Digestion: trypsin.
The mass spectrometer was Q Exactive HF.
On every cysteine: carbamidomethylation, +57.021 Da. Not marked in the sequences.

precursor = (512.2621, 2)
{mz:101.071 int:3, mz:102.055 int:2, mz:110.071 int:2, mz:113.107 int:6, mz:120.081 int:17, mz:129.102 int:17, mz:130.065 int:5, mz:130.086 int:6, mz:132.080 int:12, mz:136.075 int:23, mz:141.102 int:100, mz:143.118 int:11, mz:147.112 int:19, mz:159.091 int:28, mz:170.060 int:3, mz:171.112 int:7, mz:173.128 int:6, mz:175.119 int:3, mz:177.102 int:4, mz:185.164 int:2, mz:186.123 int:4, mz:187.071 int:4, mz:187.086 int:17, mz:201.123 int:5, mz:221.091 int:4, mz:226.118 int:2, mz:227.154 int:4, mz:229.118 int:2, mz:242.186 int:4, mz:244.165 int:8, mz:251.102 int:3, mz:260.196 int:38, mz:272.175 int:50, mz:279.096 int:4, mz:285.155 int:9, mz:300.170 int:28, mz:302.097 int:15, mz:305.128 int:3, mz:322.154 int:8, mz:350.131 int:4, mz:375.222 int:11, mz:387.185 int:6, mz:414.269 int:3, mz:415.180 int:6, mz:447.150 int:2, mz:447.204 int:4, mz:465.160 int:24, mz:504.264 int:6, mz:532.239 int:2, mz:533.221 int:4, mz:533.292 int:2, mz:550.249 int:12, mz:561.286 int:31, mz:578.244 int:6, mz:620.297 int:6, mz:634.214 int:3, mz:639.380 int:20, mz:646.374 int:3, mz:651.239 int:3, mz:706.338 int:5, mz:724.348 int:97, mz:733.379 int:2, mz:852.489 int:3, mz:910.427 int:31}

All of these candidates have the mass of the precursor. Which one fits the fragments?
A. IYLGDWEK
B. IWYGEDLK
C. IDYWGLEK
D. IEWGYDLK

IWYGEDLK, option B.

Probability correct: 99%
Peak labels: {"imm. E": 102.055, "y1-18": 129.102, "y1-17": 130.086, "imm. Y": 136.075, "y1": 147.112, "imm. W": 159.091, "internal GE": 187.071, "internal DL-28": 201.123, "internal YG": 221.091, "internal DL": 229.118, "y2-18": 242.186, "y2": 260.196, "a2": 272.175, "b2": 300.170, "internal GED": 302.097, "internal YGE": 350.131, "y3": 375.222, "internal GEDL": 415.180, "y7-17^2+": 447.204, "internal YGED": 465.160, "y4": 504.264, "y5": 561.286, "y6-18": 706.338, "y6": 724.348, "y7": 910.427}
Apparently also in the isolation window: GLNVPQLGPK [z=2] - b2 171.112, y2 244.165, b3 285.155, y4 414.269, y6 639.380, y8 852.489